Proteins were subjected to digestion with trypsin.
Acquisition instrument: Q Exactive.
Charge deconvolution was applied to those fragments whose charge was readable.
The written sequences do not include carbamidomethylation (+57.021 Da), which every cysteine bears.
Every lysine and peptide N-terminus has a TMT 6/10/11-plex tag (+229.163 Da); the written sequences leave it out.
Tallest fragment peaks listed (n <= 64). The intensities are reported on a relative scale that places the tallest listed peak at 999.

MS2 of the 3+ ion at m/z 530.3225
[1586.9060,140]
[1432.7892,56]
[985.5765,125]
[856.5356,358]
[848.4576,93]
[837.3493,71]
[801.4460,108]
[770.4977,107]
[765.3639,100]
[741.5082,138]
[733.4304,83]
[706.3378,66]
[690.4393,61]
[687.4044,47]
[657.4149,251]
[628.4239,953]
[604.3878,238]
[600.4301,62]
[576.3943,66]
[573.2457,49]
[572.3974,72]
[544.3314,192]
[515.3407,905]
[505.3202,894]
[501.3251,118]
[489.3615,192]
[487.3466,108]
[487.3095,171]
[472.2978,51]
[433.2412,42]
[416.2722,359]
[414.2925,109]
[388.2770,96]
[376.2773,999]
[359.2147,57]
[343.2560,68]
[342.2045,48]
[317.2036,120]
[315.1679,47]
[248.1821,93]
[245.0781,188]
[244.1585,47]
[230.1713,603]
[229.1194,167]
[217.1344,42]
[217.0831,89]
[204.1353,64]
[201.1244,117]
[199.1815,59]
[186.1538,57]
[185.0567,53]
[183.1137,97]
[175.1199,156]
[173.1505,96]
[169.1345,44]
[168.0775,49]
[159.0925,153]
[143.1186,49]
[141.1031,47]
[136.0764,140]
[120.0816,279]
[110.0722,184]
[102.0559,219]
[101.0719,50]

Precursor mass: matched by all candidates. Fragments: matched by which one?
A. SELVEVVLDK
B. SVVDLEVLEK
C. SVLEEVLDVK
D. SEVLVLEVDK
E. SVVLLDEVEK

Answer: E
The counts of b and y ions that match are 4 for A, 5 for B, 3 for C, 2 for D and 12 for E.

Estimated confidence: 99%
Peaks accounted for: y1 = 376.2773 | y2 = 505.3202 | y3 = 604.3878 | y4 = 733.4304 | y5 = 848.4576 | b1 = 317.2036 | b2 = 416.2722 | b3 = 515.3407 | b4 = 628.4239 | b5 = 741.5082 | b6 = 856.5356 | b7 = 985.5765 | y2-H2O = 487.3095 | y2-H2O^2 = 244.1585 | a2 = 388.2770 | a3 = 487.3466 | a4 = 600.4301 | internal-LD-CO = 201.1244 | internal-DE-CO = 217.0831 | internal-LD = 229.1194 | internal-DE = 245.0781 | internal-LLD = 342.2045 | E immonium = 102.0559 | tag ion = 230.1713